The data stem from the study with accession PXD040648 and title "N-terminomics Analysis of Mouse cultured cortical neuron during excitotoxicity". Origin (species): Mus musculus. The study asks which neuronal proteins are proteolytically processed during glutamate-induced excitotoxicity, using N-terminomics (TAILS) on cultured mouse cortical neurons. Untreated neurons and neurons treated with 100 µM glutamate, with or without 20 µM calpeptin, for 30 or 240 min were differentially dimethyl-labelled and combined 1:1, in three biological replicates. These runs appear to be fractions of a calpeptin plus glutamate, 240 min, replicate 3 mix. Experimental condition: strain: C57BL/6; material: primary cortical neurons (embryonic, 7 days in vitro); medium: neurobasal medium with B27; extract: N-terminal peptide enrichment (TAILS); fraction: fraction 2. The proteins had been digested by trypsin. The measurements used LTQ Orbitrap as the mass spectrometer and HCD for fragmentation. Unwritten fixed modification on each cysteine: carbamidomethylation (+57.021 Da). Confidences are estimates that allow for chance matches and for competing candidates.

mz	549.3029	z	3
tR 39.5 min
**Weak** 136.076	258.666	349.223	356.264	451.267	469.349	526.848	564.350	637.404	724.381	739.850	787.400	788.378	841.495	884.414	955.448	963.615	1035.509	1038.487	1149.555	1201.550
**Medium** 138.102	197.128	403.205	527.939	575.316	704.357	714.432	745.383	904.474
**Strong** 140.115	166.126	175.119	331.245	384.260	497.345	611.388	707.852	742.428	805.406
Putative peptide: K(+28.03)GVAINMVTEEDK(+28.03)R
Assignment confidence: likely, 70%
Other possibilities: (+28.03)-KGVAINMVTEEDK(+28.03)R, unlikely, 20%
Source protein: Eukaryotic initiation factor 4A-I (Eif4a1, P60843)
Marked peaks for the first candidate: b(6) = 611.388, y(6) = 805.406, y(2) = 331.245, b(7) = 742.428, y(2)^2 = 166.126, b(4) = 384.260, y(1) = 175.119, b(5) = 497.345, y(7) = 904.474, y(13)^2 = 745.383, b(2)-NH3 = 197.128, y(5) = 704.357, a(7) = 714.432, y(4) = 575.316, y(6)^2 = 403.205, y(6)-NH3 = 788.378, a(4) = 356.264, y(6)-H2O = 787.400, a(5) = 469.349, y(9) = 1149.555, b(8) = 841.495, y(8) = 1035.509